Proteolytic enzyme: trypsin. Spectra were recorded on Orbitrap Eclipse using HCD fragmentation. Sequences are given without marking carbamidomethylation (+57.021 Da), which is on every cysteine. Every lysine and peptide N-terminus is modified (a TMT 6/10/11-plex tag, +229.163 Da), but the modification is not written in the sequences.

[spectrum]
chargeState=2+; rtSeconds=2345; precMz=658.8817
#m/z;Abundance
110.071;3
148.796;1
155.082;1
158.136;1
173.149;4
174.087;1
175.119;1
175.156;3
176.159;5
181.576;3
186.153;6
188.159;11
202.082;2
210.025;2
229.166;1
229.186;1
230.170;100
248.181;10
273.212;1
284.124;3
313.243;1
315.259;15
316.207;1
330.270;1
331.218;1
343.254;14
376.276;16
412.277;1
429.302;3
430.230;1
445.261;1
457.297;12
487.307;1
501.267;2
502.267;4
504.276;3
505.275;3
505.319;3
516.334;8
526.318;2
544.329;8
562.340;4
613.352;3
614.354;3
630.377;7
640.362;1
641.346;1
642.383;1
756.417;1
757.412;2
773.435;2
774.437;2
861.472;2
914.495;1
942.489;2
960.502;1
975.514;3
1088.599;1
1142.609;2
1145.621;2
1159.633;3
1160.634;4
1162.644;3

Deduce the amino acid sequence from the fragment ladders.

Neutral precursor mass: 1315.749 Da, from m/z 658.8817 at charge 2+.

y series, read from the C-terminus, starting from water plus a proton (19.018):
y1 376.276: +357.258 = K(+229.16)
y2 505.319: +129.043 = E
y3 562.340: +57.021 = G
y5 773.435: +211.095 = a gap, perhaps N + P
What is left from the last y ion to MH+: 543.32 = a gap that this step does not resolve

Reading from the N-terminal end, the b series starts at a proton (1.007):
b1 343.254: +342.247 = L/I with the terminal +229.16
b2 457.297: +114.043 = N
b3 544.329: +87.032 = S

Putting the steps together: LNS<gap 211.095>GEK. This is not a full sequence. Leu and Ile weigh the same, so both are written L.

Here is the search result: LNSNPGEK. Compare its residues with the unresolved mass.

The gap of 211.095 is NP, calculated 211.096.
The peptide's calculated mass is 1315.750 Da.

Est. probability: 0.99
Ions assigned: y1 at 376.276, y2 at 505.319, y3 at 562.340, y5 at 773.435, b1 at 343.254, b2 at 457.297, b3 at 544.329, y2-H2O at 487.307, b3-H2O at 526.318, b4-H2O at 640.362, b4-NH3 at 641.346, a1 at 315.259, a2 at 429.302, a3 at 516.334, int(PGE) at 284.124, intact tag at 230.170